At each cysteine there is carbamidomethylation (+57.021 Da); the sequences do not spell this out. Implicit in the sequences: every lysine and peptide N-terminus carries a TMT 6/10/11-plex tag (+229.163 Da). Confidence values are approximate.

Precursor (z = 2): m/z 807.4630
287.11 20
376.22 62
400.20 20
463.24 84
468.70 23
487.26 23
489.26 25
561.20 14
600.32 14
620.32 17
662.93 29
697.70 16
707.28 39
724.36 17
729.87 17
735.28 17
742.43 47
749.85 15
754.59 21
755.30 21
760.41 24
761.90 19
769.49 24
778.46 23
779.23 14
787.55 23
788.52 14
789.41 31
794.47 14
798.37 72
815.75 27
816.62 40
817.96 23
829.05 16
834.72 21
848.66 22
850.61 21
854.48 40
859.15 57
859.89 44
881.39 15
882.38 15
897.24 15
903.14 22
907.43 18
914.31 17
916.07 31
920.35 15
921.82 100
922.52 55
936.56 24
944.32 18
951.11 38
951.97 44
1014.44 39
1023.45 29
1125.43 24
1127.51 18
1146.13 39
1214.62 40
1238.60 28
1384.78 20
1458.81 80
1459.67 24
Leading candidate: GISICFSMLK (confidence 99%)
Modifications: only the fixed ones
Theoretical neutral mass: 1612.9087 Da
Backbone bonds with an ion: 9 of 9
From protein: Exportin-7 (XPO7, Q9UIA9)
Protein positions: 831-840
Observed mass: 1612.911 Da
Assigned peaks:
| m/z | ion |
|---|---|
| 376.22 | y(1) +K |
| 489.26 | y(2) +L |
| 620.32 | y(3) +M |
| 707.28 | y(4) +S |
| 854.48 | y(5) +F |
| 1014.44 | y(6) +C |
| 1127.51 | y(7) +I |
| 1214.62 | y(8) +S |
| 287.11 | b(1) +G |
| 400.20 | b(2) +I |
| 487.26 | b(3) +S |
| 600.32 | b(4) +I |
| 760.41 | b(5) +C |
| 907.43 | b(6) +F |
| 1125.43 | b(8) +SM |
| 1238.60 | b(9) +L |
| 742.43 | b(5)-H2O |
| 798.37 | p-H2O++ |

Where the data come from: The origin of the sample is Homo sapiens. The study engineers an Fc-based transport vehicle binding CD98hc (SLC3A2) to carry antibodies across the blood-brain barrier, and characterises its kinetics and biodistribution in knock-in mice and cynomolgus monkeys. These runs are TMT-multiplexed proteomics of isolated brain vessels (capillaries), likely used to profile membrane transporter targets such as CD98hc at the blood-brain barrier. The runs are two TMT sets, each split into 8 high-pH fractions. Enzymatic digestion was performed using trypsin. The instrument was Orbitrap Fusion, and the fragmentation method was CID. MS2 resolution: low (0.5 m/z tolerance).